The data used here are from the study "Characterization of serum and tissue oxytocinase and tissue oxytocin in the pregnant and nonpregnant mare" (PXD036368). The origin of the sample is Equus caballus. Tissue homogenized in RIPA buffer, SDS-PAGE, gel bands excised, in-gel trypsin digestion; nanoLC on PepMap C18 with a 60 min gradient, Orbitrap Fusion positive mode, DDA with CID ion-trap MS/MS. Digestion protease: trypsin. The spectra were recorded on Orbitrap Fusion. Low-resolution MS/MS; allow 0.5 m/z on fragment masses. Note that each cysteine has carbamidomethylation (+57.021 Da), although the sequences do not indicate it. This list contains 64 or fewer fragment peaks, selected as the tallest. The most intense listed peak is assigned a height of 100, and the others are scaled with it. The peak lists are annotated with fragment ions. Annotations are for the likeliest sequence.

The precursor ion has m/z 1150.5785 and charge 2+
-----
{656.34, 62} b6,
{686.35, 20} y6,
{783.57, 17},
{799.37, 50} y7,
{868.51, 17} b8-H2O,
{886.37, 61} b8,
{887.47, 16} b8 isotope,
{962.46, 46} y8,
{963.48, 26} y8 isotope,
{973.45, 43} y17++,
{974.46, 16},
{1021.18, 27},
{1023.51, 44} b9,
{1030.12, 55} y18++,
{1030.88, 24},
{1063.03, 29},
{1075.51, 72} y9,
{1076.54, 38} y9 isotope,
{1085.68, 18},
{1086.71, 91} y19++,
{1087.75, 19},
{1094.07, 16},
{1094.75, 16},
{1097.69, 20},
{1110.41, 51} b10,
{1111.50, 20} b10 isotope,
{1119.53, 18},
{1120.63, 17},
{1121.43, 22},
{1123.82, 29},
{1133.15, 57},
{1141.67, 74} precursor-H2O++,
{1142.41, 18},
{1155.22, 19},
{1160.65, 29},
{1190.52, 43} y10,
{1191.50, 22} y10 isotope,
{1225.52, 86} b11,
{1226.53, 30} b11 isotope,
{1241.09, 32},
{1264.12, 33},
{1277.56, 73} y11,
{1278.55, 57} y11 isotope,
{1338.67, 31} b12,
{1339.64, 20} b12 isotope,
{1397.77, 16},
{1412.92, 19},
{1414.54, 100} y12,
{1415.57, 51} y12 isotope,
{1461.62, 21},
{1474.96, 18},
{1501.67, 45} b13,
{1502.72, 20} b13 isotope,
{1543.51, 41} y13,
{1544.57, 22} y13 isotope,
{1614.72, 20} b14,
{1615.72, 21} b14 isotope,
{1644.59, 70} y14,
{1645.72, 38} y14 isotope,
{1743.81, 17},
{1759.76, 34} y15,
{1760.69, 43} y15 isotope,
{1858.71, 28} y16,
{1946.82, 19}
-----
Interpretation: KLISVDTEHSDIYLQNGPDR
Estimated probability: 99%
Precursor mass error: -0.9 ppm; Intensity explained: 74%; Cleavages seen: 14 of 19; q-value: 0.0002; Source protein: Ceruloplasmin (CP, F6PQ46); Protein's organism: Equus caballus; Neutral mass: 2299.142 Da; Residues whose order the peaks leave open: Q15-R20